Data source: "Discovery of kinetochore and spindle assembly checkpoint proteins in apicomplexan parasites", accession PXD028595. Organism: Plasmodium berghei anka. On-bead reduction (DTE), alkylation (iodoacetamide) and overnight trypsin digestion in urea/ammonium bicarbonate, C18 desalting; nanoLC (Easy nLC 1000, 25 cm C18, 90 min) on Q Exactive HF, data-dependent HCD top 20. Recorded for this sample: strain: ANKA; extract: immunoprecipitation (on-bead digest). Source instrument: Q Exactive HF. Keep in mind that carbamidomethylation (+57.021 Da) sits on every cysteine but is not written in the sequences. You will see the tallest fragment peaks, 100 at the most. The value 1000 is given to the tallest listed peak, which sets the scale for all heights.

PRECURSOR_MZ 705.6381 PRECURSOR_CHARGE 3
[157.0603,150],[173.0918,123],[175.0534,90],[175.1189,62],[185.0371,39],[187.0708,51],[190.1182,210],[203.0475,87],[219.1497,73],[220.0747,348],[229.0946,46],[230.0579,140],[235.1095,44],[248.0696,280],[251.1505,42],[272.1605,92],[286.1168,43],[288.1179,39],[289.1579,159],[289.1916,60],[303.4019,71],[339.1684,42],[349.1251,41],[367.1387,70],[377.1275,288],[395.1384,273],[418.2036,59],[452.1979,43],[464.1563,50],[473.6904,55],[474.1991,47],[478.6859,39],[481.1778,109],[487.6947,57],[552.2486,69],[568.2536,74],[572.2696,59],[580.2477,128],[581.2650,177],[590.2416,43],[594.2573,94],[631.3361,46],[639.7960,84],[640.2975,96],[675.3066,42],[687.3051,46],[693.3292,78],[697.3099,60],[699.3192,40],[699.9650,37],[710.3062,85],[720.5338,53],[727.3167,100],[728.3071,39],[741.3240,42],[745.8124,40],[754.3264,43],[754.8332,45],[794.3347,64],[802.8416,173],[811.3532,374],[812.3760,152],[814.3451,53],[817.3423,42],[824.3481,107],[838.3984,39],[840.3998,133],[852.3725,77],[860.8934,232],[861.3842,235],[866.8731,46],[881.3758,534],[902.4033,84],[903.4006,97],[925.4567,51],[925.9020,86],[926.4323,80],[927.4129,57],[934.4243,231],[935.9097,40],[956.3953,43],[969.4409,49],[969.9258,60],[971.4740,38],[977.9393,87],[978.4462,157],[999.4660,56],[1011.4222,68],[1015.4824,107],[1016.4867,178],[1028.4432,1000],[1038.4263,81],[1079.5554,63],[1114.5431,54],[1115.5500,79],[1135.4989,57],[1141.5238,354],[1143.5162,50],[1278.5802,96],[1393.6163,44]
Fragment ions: 1028.4432 (y8), 881.3758 (y7), 811.3532 (y13^2+), 1141.5238 (y9), 220.0747 (a2), 377.1275 (b3-18), 248.0696 (b2), 395.1384 (b3), 861.3842 (y14^2+ 13C), 860.8934 (y14^2+), 934.4243 (y15^2+), 581.2650 (y4), 802.8416 (y13-17^2+), 289.1579 (y2), 978.4462 (y16^2+ 13C), 230.0579 (b2-18), 481.1778 (internal NNDH), 824.3481 (y6), 640.2975 (y10^2+ 13C), 1278.5802 (y10), 977.9393 (y16^2+), 925.9020 (y15-17^2+), 710.3062 (y5), 639.7960 (y10^2+), 852.3725 (y14-17^2+), 367.1387 (a3), 1011.4222 (y8-17), 175.1189 (y1), 697.3099 (y11^2+), 418.2036 (y3), 487.6947 (b8^2+), 229.0946 (internal NN), 754.8332 (y12^2+ 13C), 235.1095 (internal SF), 1393.6163 (y11), 590.2416 (b5-18), 754.3264 (y12^2+), 251.1505 (internal HI), 745.8124 (y12-17^2+), 478.6859 (b8-18^2+), 699.9650 (precursor-17^3+)
Call: CSFVNNDHIFGNEYENR (0.99)
PTMs: only the fixed ones | Theoretical neutral mass: 2113.8912 Da | Measured neutral mass: 2113.892 Da